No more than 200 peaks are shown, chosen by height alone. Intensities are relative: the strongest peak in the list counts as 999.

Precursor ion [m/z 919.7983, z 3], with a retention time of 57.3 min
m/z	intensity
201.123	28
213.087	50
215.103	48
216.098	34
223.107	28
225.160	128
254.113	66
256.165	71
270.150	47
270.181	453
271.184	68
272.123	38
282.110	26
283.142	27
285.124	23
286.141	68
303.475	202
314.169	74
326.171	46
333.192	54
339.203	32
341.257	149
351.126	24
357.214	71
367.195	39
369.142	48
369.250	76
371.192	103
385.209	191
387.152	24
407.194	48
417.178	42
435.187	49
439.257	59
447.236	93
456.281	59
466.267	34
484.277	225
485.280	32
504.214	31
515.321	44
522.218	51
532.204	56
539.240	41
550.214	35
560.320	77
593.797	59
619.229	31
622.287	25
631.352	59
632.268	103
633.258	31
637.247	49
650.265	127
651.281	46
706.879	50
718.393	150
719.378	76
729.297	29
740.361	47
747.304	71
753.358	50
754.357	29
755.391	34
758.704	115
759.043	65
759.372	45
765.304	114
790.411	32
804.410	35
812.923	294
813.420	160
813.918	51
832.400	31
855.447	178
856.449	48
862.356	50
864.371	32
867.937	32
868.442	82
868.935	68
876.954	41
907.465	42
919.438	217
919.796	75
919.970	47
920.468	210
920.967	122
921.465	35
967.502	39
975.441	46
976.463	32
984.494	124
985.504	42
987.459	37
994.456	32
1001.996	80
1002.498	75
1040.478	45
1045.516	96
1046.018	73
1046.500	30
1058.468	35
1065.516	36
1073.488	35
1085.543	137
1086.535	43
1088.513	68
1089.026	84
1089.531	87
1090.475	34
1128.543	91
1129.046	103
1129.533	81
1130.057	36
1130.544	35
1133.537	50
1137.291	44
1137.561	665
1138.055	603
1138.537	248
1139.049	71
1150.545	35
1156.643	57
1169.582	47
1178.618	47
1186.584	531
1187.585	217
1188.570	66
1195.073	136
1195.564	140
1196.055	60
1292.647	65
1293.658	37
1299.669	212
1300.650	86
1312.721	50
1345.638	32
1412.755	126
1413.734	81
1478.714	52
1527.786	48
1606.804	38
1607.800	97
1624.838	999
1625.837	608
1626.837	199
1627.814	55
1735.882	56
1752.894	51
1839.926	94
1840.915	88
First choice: LGVVDPSSYSQPDLITTEHSALNWK
Reliability: firm, 99%
Mods: none | Mass error: +2.7 ppm | Precursor neutral mass: 2756.373 Da
Matched peaks:
mz,ion
333.192,y2
447.236,y3
560.320,y4
631.352,y5
718.393,y6
855.447,y7
984.494,y8
1085.543,y9
1186.584,y10
593.797,y10^2
1299.669,y11
1412.755,y12
706.879,y12^2
1527.786,y13
1624.838,y14
812.923,y14^2
1752.894,y15
876.954,y15^2
1839.926,y16
1001.996,y17^2
1045.516,y18^2
1137.561,y20^2
1195.073,y21^2
270.181,b3
369.250,b4
484.277,b5
755.391,b8
1133.537,b11
1345.638,b13
1606.804,y14-H2O
1607.800,y14-NH3
804.410,y14-NH3^2
1735.882,y15-NH3
867.937,y15-H2O^2
868.442,y15-NH3^2
1128.543,y20-H2O^2
466.267,b5-H2O
341.257,a4
456.281,a5
919.796,parent^3
213.087,int. DP
215.103,int. VD
216.098,int. SQ
254.113,int. PSS-H2O
256.165,int. GVV
272.123,int. PSS
314.169,int. VVD
326.171,int. PDL
371.192,int. GVVD
387.152,int. DPSS
435.187,int. PSSY
439.257,int. PDLI
522.218,int. PSSYS
271.184,b3 13C
485.280,b5 13C
813.420,y14^2 13C
813.918,y14^2 13C2
856.449,y7 13C
985.504,y8 13C
1002.498,y17^2 13C
1046.018,y18^2 13C
1129.046,y20-H2O^2 13C
1138.055,y20^2 13C
1187.585,y10 13C
1195.564,y21^2 13C
1625.837,y14 13C
1626.837,y14 13C2
1840.915,y16 13C

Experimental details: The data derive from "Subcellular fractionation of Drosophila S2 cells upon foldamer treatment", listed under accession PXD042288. The sample was obtained from Drosophila melanogaster. Experimental condition: material: cultured cells; medium: Schneider's Drosophila medium; time: 48 h. Proteins were proteolysed with trypsin. Note that the data were acquired on Q Exactive HF with HCD fragmentation.